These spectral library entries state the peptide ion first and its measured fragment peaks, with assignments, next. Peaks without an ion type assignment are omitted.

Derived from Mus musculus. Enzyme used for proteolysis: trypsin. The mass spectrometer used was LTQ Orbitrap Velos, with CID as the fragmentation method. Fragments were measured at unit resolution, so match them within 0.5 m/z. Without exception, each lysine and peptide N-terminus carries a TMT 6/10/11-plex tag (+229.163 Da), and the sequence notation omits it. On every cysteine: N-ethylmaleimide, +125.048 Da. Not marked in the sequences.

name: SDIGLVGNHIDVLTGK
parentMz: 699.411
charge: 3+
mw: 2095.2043
|| MZ || norm. int. [%] || Annotation ||
|| 376.3 || 7 || y1 ||
|| 432.3 || 10 || b2 ||
|| 433.3 || 33 || y2 ||
|| 434.4 || 3 || y2 isotope ||
|| 534.3 || 59 || y3 ||
|| 535.3 || 9 || y3 isotope ||
|| 556.4 || 5 || y8^2 ||
|| 561.9 || 85 || b9^2 ||
|| 604.4 || 10 || y9-H2O^2 ||
|| 613.4 || 4 || y9^2 ||
|| 618.4 || 49 || b10^2 ||
|| 629.4 || 4 || y4-H2O ||
|| 633.0 || 13 || y10-H2O^2 ||
|| 642.0 || 6 || y10^2 ||
|| 647.4 || 45 || y4 ||
|| 648.4 || 8 || y4 isotope ||
|| 675.9 || 100 || b11^2 ||
|| 691.4 || 7 || y11^2 ||
|| 693.5 || 15 || parent-H2O^3 ||
|| 715.4 || 7 || b5 ||
|| 716.6 || 13 || b12-H2O^2 ||
|| 725.4 || 81 || b12^2 ||
|| 746.5 || 26 || y5 ||
|| 747.4 || 4 || y5 isotope ||
|| 748.0 || 5 || y12^2 ||
|| 782.0 || 51 || b13^2 ||
|| 814.5 || 17 || b6 ||
|| 823.5 || 33 || b14-H2O^2 ||
|| 832.4 || 13 || b14^2 ||
|| 861.5 || 63 || y6 ||
|| 862.5 || 15 || y6 isotope ||
|| 871.5 || 4 || b7 ||
|| 974.6 || 19 || y7 ||
|| 975.6 || 4 || y7 isotope ||
|| 985.5 || 18 || b8 ||
|| 986.4 || 7 || b8 isotope ||
|| 1122.7 || 3 || b9 ||
How sure: 0.99

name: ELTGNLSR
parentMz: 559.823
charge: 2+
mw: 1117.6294
|| MZ || norm. int. [%] || Annotation ||
|| 262.1 || 26 || y2 ||
|| 357.3 || 4 || y3-H2O ||
|| 359.2 || 11 || b1 ||
|| 472.4 || 37 || b2 ||
|| 473.4 || 5 || b2 isotope ||
|| 489.3 || 50 || y4 ||
|| 551.2 || 72 || parent-H2O^2 ||
|| 630.4 || 92 || b4 ||
|| 631.3 || 7 || b4 isotope ||
|| 726.4 || 4 || b5-H2O ||
|| 743.4 || 88 || y7-NH3 ||
|| 760.4 || 3 || y7 ||
|| 839.4 || 8 || b6-H2O ||
|| 840.4 || 25 || b6-NH3 ||
|| 857.5 || 100 || b6 ||
|| 858.5 || 9 || b6 isotope ||
How sure: 0.90